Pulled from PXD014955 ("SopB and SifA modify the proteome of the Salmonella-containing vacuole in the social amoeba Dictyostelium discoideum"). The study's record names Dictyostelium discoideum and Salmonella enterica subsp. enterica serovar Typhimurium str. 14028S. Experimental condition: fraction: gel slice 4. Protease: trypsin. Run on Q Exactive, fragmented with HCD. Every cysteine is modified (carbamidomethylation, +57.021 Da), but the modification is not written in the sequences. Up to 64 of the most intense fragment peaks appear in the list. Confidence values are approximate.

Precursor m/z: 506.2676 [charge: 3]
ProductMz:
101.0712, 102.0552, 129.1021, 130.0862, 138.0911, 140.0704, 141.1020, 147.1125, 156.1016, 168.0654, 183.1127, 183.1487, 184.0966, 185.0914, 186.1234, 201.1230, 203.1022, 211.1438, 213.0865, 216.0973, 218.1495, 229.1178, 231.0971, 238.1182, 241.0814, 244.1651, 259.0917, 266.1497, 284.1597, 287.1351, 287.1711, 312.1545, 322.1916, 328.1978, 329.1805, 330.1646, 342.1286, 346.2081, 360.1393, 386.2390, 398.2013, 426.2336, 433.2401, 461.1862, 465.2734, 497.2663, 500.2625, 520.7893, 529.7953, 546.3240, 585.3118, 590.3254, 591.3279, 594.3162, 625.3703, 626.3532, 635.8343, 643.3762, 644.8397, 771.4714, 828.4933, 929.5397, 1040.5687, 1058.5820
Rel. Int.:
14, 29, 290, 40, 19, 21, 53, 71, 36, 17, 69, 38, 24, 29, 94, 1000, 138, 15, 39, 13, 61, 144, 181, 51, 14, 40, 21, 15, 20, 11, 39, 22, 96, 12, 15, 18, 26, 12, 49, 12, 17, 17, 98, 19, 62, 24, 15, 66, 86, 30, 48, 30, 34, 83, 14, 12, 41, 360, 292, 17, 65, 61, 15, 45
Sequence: DLTEETGKPISQAK
Certainty: 99%
Modified residues: none; Chemical formula: C64H109N17O25; Error: +1.9 ppm; Explained intensity: 89%; Bond coverage: 12 of 13; From protein: Aldehyde dehydrogenase (DDB_G0276305, Q551V0); Protein positions: 131-144; Protein's organism: Dictyostelium discoideum; Precursor neutral mass: 1515.781 Da
Peaks accounted for:
imm. Q 101.0712
imm. E 102.0552
y1-H2O 129.1021
y1-NH3 130.0862
y1 147.1125
int. PI-CO 183.1487
int. GK 186.1234
a2 201.1230
int. TE-CO 203.1022
int. PI 211.1438
int. TE-H2O 213.0865
int. SQ 216.0973
y2 218.1495
b2 229.1178
int. TE 231.0971
int. EE-H2O 241.0814
int. EE 259.0917
int. SQA 287.1351
int. TGK 287.1711
b3-H2O 312.1545
y6 2+ 322.1916
y3-H2O 328.1978
y3-NH3 329.1805
b3 330.1646
int. TEE-H2O 342.1286
y3 346.2081
int. TEE 360.1393
y7 2+ 386.2390
int. PISQ 426.2336
y4 433.2401
int. TEET 461.1862
y9 2+ 465.2734
precursor-H2O 3+ 500.2625
y10-H2O 2+ 520.7893
y10 2+ 529.7953
y5 546.3240
y11-H2O 2+ 585.3118
y11 2+ 594.3162
y6-H2O 625.3703
y6-NH3 626.3532
y12-H2O 2+ 635.8343
y6 643.3762
y12 2+ 644.8397
y7 771.4714
y8 828.4933
y9 929.5397
y10-H2O 1040.5687
y10 1058.5820